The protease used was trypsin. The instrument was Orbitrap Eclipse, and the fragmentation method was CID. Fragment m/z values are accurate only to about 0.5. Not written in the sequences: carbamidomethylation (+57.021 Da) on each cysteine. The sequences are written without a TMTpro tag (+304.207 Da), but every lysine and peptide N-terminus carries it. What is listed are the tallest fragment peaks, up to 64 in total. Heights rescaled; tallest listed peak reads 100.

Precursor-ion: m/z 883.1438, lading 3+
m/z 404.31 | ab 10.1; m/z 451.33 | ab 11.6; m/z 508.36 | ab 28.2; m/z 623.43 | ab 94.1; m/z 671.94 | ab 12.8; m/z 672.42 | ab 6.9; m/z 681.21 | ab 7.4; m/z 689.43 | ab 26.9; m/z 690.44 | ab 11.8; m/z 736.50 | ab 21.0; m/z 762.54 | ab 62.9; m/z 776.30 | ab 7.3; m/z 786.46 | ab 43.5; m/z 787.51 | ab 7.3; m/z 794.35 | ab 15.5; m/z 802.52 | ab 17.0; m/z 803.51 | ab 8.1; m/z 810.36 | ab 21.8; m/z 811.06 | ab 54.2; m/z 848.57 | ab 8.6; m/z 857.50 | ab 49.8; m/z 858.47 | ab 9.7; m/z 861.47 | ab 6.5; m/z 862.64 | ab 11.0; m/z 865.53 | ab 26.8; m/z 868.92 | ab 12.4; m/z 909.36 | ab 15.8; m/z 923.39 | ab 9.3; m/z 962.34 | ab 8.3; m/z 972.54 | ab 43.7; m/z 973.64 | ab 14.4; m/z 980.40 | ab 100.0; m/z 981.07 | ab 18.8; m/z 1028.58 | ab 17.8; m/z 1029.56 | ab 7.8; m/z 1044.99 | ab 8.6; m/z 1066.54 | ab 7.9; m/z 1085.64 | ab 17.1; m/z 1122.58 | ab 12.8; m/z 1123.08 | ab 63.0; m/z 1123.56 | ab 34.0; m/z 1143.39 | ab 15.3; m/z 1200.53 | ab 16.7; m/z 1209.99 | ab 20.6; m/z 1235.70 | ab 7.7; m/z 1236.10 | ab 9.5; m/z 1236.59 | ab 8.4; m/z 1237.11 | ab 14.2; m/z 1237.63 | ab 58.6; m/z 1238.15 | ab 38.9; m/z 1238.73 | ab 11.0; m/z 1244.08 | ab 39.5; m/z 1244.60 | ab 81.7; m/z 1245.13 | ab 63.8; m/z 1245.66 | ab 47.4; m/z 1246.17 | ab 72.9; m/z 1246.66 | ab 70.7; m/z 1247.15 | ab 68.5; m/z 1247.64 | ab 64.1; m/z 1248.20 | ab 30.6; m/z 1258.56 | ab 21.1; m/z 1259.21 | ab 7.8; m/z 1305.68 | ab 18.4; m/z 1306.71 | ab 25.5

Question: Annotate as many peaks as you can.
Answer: {"y8": 861.47, "y12": 1305.68, "y15^2 +GTR": 810.36, "y17^2 +PE": 923.39, "y18^2 +L": 980.40, "y19^2 +E": 1044.99, "b4": 689.43, "b5 +L": 802.52, "b7 +PE": 1028.58, "b8 +G": 1085.64, "b10^2 +TR": 671.94, "b17^2": 1066.54, "b21^2": 1237.63, "b1 or y4": 404.31, "y21^2 or b18^2": 1122.58, "b4 13C": 690.44, "b5 13C": 803.51, "b7 13C": 1029.56}

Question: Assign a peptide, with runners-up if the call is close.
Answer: VGVELPEGTRPLSFGTWIGGDR
Estimated probability: 0.99